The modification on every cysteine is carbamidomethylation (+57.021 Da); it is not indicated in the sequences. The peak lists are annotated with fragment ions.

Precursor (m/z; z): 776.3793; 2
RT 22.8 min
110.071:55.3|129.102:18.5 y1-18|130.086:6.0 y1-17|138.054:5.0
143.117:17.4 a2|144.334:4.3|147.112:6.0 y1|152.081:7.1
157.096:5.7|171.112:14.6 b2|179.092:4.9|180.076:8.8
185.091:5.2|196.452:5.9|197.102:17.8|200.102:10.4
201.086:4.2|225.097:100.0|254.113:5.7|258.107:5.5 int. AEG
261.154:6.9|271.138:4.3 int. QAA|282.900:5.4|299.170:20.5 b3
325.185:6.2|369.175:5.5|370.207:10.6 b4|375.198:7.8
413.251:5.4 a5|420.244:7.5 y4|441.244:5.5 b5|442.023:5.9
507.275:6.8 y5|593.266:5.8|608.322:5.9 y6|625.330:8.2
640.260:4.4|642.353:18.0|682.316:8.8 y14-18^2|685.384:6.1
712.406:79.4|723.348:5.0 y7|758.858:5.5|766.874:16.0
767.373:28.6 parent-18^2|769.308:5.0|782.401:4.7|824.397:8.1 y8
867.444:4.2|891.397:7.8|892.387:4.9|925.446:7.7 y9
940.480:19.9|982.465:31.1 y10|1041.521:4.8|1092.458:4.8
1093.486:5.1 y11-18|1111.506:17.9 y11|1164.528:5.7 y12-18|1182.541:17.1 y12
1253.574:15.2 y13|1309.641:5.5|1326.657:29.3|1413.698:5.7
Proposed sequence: GIQAAEGTTDTSTTAK
Confidence in the match: 0.99
Mods: none
Molecular formula: C62H106N18O28
Mass error: +1.1 ppm
Explained intensity: 35%
Backbone bonds with an ion: 12 of 15
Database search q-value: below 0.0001
Source protein: Mitogen-activated protein kinase (MAPK7, A0A671YGZ2)
Protein positions: 35-50
Species: Sparus aurata
Observed mass: 1550.744 Da

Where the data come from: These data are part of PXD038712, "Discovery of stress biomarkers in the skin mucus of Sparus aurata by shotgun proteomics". Biological source: Sparus aurata. The sample: material: skin mucus; treatment: hypoxia. The proteins underwent trypsin digestion. The data come from Q Exactive.